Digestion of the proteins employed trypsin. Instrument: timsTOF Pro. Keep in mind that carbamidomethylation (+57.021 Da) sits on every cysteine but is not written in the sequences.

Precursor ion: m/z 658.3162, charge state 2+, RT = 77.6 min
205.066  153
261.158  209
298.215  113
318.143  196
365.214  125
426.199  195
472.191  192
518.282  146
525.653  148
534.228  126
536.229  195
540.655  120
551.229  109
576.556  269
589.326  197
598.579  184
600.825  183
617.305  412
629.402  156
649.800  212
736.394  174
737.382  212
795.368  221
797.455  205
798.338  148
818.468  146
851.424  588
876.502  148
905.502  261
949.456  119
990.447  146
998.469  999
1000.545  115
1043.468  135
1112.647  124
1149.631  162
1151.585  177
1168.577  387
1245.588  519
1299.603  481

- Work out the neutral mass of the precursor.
  M = (m/z − 1.00728) × 2 = 1314.618 Da.

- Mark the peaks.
  y5 518.282
y6 589.326
y7 736.394
y8 851.424
y9 998.469
y11 1168.577
b2 205.066
b3 318.143
b7 798.338
y11-NH3 1151.585
precursor-NH3 2+ 649.800

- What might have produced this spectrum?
  M(+15.99)GLFDFASNLGK
Conf.: high

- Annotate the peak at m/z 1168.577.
  For m/z 1168.577, the assignment is y11: the last 11 residues (GLFDFASNLGK), charge 1+.

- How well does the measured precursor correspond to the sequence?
  Theoretical m/z = 658.3212, thus error = -7.6 ppm.

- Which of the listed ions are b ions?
  b2, b3 and b7.

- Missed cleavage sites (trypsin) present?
  None were missed.